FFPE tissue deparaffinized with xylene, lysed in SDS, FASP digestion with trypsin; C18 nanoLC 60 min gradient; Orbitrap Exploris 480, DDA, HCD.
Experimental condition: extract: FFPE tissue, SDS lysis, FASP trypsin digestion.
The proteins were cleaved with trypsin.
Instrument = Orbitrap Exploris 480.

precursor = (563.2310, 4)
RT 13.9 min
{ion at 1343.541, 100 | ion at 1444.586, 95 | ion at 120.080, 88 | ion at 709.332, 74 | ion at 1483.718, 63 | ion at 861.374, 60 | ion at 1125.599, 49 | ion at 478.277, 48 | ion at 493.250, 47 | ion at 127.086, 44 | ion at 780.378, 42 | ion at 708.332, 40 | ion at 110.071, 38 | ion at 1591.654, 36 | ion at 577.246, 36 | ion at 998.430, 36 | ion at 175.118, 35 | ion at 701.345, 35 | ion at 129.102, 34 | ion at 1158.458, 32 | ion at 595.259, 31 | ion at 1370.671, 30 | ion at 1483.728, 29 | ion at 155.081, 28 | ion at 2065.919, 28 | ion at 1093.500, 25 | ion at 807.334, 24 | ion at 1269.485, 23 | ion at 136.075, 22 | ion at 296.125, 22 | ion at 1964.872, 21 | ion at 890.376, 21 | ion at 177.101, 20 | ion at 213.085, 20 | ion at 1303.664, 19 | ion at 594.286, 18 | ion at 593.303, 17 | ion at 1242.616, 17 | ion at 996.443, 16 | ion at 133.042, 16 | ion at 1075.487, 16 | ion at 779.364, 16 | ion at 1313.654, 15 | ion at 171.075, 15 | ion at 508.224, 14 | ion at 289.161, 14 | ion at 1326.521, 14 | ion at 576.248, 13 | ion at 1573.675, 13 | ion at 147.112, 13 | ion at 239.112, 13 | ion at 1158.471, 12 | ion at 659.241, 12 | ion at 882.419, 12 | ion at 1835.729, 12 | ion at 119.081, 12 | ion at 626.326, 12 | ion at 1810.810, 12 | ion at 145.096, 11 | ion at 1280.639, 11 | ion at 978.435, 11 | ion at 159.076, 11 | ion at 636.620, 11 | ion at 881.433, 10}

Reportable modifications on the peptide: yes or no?
Yes. To be listed: carbamidomethylation on C4, carbamidomethylation on C11 and carbamidomethylation on C13.

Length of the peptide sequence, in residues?
Number of residues: 20.

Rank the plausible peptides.
GPTC[Carbamidomethyl]NEFTGQC[Carbamidomethyl]HC[Carbamidomethyl]HAGFGGR
Chance of being right: 99%

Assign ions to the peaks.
{"110.071": "immonium H", "120.080": "immonium F", "127.086": "a2", "133.042": "immonium C(cam)", "155.081": "b2", "159.076": "TG internal", "175.118": "y1", "289.161": "y3", "493.250": "y5", "659.241": "b6", "701.345": "y7", "861.374": "y8", "998.430": "y9", "1158.471": "y10", "1269.485": "y11-NH3", "1326.521": "y12-NH3", "1343.541": "y12", "1444.586": "y13", "1591.654": "y14"}

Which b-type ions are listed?
b2 and b6.

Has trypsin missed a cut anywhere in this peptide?
Zero.